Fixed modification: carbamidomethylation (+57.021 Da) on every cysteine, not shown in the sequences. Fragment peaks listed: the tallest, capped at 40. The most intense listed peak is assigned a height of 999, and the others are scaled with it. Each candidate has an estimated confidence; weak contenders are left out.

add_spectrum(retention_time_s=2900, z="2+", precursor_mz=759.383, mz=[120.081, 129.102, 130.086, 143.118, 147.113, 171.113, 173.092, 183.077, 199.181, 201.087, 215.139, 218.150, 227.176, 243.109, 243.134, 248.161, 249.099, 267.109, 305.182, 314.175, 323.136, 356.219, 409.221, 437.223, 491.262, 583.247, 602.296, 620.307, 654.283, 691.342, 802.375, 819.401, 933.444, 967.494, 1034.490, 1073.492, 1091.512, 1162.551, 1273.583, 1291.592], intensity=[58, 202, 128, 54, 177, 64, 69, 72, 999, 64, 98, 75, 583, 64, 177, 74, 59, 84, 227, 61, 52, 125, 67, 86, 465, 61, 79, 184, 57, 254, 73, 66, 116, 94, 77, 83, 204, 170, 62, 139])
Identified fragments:
  129.102 y1-H2O
  130.086 y1-NH3
  147.113 y1
  173.092 internal EA-CO
  183.077 internal EA-H2O
  199.181 a2
  201.087 internal EA
  215.139 internal LE-CO
  227.176 b2
  243.109 internal NQ
  243.134 internal LE
  248.161 y2
  305.182 y3
  356.219 b3
  491.262 y4
  602.296 y5-H2O
  620.307 y5
  691.342 y6
  802.375 y7-NH3
  819.401 y7
  933.444 y8
  1034.490 y9
  1091.512 y10
  1162.551 y11
  1273.583 y12-H2O
  1291.592 y12
Assignment: ILEAGTNQAEWGTK - 99%
Modifications: none
Calculated mass: 1516.7522 Da
Cleavages seen: 12 of 13
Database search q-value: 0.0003
From protein: Lipoprotein, putative (TDE_0951, Q73P48)
Location: 76-89
Organism: Treponema denticola
Measured neutral mass: 1516.751 Da
Residues the ladder does not order: none

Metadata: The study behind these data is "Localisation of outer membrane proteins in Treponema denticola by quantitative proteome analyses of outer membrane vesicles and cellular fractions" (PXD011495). Species of origin: Treponema denticola ATCC 35405. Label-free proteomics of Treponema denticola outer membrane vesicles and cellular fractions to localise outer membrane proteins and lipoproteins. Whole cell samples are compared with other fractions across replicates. Sample conditions: strain: ATCC 35405. Protein digestion was performed with trypsin. Note that the data were acquired on Q Exactive with HCD fragmentation.